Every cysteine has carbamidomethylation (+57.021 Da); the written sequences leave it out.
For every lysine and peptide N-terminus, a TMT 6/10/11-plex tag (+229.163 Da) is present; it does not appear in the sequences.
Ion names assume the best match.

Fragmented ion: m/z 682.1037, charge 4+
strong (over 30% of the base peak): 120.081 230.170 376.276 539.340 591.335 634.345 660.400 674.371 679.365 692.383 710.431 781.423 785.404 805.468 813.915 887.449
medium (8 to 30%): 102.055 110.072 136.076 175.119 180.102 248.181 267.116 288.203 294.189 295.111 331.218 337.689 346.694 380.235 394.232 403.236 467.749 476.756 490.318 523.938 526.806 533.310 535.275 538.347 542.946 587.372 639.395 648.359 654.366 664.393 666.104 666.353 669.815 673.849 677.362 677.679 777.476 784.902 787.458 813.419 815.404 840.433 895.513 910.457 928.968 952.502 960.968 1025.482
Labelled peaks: y1 at 376.276, y2 at 539.340, y3 at 654.366, y5 at 840.433, y7^2+ at 679.365, y9^2+ at 785.404, y9^3+ at 523.938, y10^2+ at 813.915, y10^3+ at 542.946, y11^2+ at 887.449, y12^2+ at 960.968, b1 at 331.218, b3 at 591.335, b4 at 692.383, b5 at 805.468, b6 at 952.502, y12-CH4SO^2+ at 928.968, b4-H2O at 674.371, b5-H2O at 787.458, a4 at 664.393, a5 at 777.476, p-CH4SO^4+ at 666.104, int. M[Oxidation]F-CO at 267.116, int. M[Oxidation]F at 295.111, immonium E at 102.055, immonium F at 120.081, immonium Y at 136.076, intact tag at 230.170, p-CH4SO^4+ isotope at 666.353
Best candidate: TPYTIM[Oxidation]FGPDKCGEDYK, secure
Mods: oxidation on M6
Error: +4.0 ppm
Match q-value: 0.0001
Taxon: Rattus norvegicus

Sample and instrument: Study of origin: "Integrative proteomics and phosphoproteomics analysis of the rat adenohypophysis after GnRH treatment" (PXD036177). Source species: Rattus norvegicus. Experimental condition: material: adenohypophysis; multiplexed conditions: negative control and GnRH (gonadorelin) treated. The sample was digested using trypsin. Instrument and fragmentation method: Q Exactive HF, HCD.